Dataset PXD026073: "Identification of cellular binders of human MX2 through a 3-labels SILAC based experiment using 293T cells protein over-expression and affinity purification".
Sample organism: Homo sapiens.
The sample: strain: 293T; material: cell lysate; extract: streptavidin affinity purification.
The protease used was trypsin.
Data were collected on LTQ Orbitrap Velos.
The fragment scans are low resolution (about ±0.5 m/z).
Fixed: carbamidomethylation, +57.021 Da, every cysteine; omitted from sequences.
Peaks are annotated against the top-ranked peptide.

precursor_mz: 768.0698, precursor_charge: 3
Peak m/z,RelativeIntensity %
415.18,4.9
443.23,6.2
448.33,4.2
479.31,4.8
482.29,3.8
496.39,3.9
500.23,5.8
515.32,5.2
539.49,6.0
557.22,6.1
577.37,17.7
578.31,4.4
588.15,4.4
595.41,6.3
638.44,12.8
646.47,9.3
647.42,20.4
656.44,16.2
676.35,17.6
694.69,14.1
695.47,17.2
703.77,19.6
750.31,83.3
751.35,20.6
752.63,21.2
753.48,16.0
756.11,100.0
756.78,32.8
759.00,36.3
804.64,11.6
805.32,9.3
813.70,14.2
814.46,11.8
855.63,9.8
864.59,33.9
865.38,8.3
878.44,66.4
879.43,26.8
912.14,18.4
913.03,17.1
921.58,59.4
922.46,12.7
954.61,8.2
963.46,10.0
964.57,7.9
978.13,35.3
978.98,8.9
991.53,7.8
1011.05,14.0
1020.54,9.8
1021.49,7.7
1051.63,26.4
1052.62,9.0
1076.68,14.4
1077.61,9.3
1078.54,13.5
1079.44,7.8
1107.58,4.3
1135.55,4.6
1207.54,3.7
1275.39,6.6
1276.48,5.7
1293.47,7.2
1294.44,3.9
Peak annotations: 448.33 (y4), 577.37 (y5 +E), 878.44 (y8 +DSV), 991.53 (y9 +L), 496.39 (y9^2+), 1078.54 (y10 +S), 864.59 (y16^2+), 921.58 (y17^2+ +N), 978.13 (y18^2+ +L), 1051.63 (y19^2+ +F), 805.32 (b7), 656.44 (b12^2+), 963.46 (b18^2+), 1076.68 (b20^2+ +LI), 443.23 (b4-18), 557.22 (b5-18), 1207.54 (b11-17), 1293.47 (b12-18), 647.42 (b12-18^2+), 703.77 (b13-18^2+), 954.61 (b18-18^2+), 1011.05 (b19-18^2+), 676.35 (y6 or b6), 813.70 (b15^2+ or y15^2+), 578.31 (y5 M+1), 879.43 (y8 M+1), 1079.44 (y10 M+1), 1294.44 (b12-18 M+1)
ID: EAFLNTEDK[+4.0251]GDSLDSVEALIK[+4.0251]
Certainty: secure
Close rivals: none
Chemical formula: C99H152[2H]8N24O38; Monoisotopic mass: 2301.1828 Da; Protein: Spectrin alpha chain, non-erythrocytic 1 (SPTAN1, Q13813); Neutral mass: 2301.188 Da